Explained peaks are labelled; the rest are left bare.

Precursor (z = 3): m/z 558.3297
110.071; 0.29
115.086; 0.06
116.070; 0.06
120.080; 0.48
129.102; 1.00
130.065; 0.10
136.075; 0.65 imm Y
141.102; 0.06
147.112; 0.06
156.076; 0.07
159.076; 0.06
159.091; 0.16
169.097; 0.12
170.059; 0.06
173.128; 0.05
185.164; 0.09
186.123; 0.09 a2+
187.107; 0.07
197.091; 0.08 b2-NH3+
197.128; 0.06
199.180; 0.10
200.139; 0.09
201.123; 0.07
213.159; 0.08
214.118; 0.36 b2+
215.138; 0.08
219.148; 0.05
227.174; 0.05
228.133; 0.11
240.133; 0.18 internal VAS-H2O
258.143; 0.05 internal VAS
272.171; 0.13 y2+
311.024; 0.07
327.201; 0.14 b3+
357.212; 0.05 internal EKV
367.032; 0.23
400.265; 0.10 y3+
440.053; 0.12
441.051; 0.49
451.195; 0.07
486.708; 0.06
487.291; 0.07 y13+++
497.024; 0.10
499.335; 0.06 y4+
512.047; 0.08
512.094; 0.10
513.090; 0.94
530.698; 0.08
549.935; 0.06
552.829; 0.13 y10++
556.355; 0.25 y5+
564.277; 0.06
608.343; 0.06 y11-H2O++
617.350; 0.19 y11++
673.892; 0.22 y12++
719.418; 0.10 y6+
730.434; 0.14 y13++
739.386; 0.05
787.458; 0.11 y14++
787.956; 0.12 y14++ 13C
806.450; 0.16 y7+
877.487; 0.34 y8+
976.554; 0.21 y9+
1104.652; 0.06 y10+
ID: VNLIEKVASYGVKPR - 99%
Calculated mass: 1671.9672 Da
Precursor mass error: +0.0 ppm
Share of listed intensity explained: 40%
Bond coverage: 13 of 14

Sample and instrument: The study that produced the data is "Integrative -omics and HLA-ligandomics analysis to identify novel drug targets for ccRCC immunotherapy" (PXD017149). The sample material stems from Homo sapiens. Prep note: protease digestion skipped. Acquisition details: instrument LTQ Orbitrap, fragmentation HCD.